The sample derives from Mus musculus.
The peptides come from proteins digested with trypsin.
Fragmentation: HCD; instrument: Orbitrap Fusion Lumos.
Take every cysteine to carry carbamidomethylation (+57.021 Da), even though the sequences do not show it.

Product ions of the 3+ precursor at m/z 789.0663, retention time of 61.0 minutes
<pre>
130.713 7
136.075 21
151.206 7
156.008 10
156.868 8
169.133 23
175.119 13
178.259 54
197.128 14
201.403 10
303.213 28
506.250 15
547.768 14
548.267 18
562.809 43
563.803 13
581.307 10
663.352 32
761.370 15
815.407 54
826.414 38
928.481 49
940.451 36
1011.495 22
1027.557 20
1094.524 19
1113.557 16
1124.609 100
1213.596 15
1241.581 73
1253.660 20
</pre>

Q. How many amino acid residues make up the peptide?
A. A total of 19 residues.

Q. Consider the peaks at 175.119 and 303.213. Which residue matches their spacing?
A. Observed difference: 128.094. Matching residue: lysine (K). Residue mass: 128.095.

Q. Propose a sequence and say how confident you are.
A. RLETYYNATEPVISFYDKR (confidence 99%)

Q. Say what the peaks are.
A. {"imm(Y)": 136.075, "internal-PV-CO": 169.133, "y1": 175.119, "internal-PV": 197.128, "y2": 303.213, "b8²⁺": 506.250, "b9-H2O²⁺": 547.768, "b9-NH3²⁺": 548.267, "y9²⁺": 562.809, "y4": 581.307, "b5": 663.352, "y6": 815.407, "b6": 826.414, "y7": 928.481, "b7": 940.451, "b8": 1011.495, "y8": 1027.557, "b9-H2O": 1094.524, "y9": 1124.609, "b10": 1241.581, "y10": 1253.660}

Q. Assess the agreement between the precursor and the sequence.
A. Error in ppm: +0.9 (calculated m/z 789.0656).